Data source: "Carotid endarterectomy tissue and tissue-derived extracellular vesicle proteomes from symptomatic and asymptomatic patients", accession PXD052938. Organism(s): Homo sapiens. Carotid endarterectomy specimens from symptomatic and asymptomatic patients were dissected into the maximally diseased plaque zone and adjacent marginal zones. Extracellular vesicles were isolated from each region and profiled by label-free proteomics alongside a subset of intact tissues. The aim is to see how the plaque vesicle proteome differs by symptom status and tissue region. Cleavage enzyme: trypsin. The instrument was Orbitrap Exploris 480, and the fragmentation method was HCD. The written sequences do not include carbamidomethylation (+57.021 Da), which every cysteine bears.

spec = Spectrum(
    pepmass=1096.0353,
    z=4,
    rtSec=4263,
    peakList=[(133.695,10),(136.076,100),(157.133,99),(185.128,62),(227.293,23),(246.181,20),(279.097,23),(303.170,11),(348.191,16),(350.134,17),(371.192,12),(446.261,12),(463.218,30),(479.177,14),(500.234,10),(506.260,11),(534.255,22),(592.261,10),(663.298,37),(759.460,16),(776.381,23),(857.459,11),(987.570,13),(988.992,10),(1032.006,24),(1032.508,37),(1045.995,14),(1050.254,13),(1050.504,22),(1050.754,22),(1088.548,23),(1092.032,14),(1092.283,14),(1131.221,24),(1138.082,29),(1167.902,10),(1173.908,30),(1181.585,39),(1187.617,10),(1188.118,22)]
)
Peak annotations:
imm. Y	136.076
a2	157.133
b2	185.128
y2	246.181
int. YD	279.097
b3	348.191
int. YDA	350.134
y4	446.261
b4	463.218
int. YDAE	479.177
a5	506.260
b5	534.255
b6	663.298
y7	759.460
b7	776.381
y15(2+)	857.459
y9	987.570
y18(2+)	1032.006
y18(2+) iso1	1032.508
y19(2+)	1088.548
y20(2+)	1138.082
y21(2+)	1187.617
y21(2+) iso1	1188.118
Candidate: ALYDAELSQM(+15.99)QTHISDTSVVLSM(+15.99)DNNRNLDLDSIIAEVK, strong, 90%
Chemical formula: C184H302N50O69S2 | Calculated mass: 4380.1101 Da | Share of listed intensity explained: 70% | Cleavages seen: 15 of 38 | Observed mass: 4380.112 Da